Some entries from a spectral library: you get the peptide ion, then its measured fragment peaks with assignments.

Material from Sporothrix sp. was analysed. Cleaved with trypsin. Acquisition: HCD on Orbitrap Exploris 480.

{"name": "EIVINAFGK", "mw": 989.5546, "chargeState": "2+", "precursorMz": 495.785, "ions": [[120.08,276,"immonium F"],[126.05,48],[129.07,97],[129.10,324,"y1-H2O"],[130.09,146,"y1-NH3"],[136.08,999],[141.10,38],[147.04,57],[147.11,186,"y1"],[169.13,43],[175.12,172],[183.15,169],[185.16,175],[187.07,38],[196.14,174],[197.13,330],[199.18,44],[204.13,142,"y2"],[211.14,189],[213.16,45],[214.16,107],[215.14,455,"a2"],[224.14,67],[225.12,62,"b2-H2O"],[226.12,40],[228.13,46],[231.11,44],[242.15,47],[243.13,113,"b2"],[244.13,45],[244.17,70],[246.18,45],[262.14,53],[268.17,140],[284.13,48],[288.20,48],[299.17,68,"INA internal"],[310.16,64],[326.21,68],[327.20,53,"VIN internal"],[351.20,147,"y3"],[358.68,126],[397.21,58],[401.29,87],[422.24,102,"y4"],[473.20,59],[487.28,123,"prec-NH3²⁺"],[491.21,66],[519.26,43,"y5-NH3"],[522.26,117],[536.28,254,"y5"],[564.23,57],[564.74,54],[587.35,274],[588.37,51],[619.31,288],[619.78,54],[628.29,87],[649.37,220,"y6"],[674.38,48],[716.36,158],[748.43,174,"y7"],[750.42,350],[863.50,39]]}
Assignment confidence: 0.99

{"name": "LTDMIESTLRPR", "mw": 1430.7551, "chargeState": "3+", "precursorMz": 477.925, "ions": [[120.08,999],[129.10,819],[130.05,127],[130.07,133],[130.09,232],[136.08,987],[142.12,112],[143.12,157],[145.10,249],[147.08,112],[147.11,415],[155.08,110],[157.10,116],[157.13,158],[159.08,150],[159.09,237],[167.08,134],[169.13,161],[170.06,104],[171.08,109],[171.11,154],[173.09,180],[175.12,443,"y1"],[181.10,148],[183.15,225],[185.09,103],[185.13,115],[185.17,294],[187.07,120],[187.14,326,"a2"],[197.13,148,"b2-H2O"],[199.11,105],[199.18,163],[201.12,174],[212.10,107],[213.16,111],[215.14,302,"b2"],[217.14,331],[219.08,103],[229.16,154],[233.17,236],[244.13,143],[244.17,108],[261.16,103],[272.17,129,"y2"],[273.14,137],[421.24,107,"y7-NH3²⁺"],[429.75,121,"y7²⁺"],[470.19,141],[484.81,108],[486.28,221,"y8²⁺"],[495.84,184],[551.81,367,"y9²⁺"],[580.30,103],[589.31,307],[598.39,117],[609.32,372,"y10²⁺"],[653.31,190],[659.85,439,"y11²⁺"],[662.39,128],[694.37,133],[841.45,181,"y7-NH3"],[858.48,137,"y7"],[975.51,107]]}
Assignment confidence: 0.99